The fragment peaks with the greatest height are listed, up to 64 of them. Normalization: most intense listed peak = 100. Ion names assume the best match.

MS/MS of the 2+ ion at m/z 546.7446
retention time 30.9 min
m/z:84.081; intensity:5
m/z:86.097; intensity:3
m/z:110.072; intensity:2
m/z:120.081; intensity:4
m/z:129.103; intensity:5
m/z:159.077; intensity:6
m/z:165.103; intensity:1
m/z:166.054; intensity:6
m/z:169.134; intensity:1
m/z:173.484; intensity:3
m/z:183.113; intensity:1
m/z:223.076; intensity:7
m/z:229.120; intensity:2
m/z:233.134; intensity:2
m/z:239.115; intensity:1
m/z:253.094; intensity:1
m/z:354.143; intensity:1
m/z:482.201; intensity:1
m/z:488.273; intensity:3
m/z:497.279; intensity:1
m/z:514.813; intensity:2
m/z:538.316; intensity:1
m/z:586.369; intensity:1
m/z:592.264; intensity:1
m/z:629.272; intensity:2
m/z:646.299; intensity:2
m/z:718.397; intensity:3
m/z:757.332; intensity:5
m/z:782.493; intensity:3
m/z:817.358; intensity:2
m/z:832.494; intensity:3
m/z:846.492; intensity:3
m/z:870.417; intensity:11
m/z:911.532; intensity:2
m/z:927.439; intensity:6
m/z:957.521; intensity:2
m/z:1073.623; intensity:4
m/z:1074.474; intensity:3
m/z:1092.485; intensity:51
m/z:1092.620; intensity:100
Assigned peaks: imm L/I at 86.097 | imm H at 110.072 | imm F at 120.081 | y2-CH4SO at 159.077 | y1 at 166.054 | y2 at 223.076 | b5 at 629.272 | b6 at 757.332 | y7 at 817.358 | b7 at 870.417 | b8 at 927.439 | precursor at 1092.485
Interpretation: FQTHDQIGM(ox)
Posterior probability: 99%
Alternative assignments: -
Modified residues: oxidation on M9; Monoisotopic mass: 1091.4706 Da; Bonds covered: 5 of 8; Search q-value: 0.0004; Protein match: Regulator of nonsense transcripts 1 (UPF1, Q92900); Organism: Homo sapiens; Residues the ladder does not order: F1-Q2, T3-D5

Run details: Taxonomy: Homo sapiens. Experimental condition: run type: fraction series; strain: SK-N-MC expressing HLA-A*02:01; material: cells; health: Ewing sarcoma; treatment: untreated; extract: HLA class I peptides (bb7.2 immunoprecipitation); fraction: 5. Protease treatment was omitted before the peptides were measured. Source instrument: Orbitrap Fusion.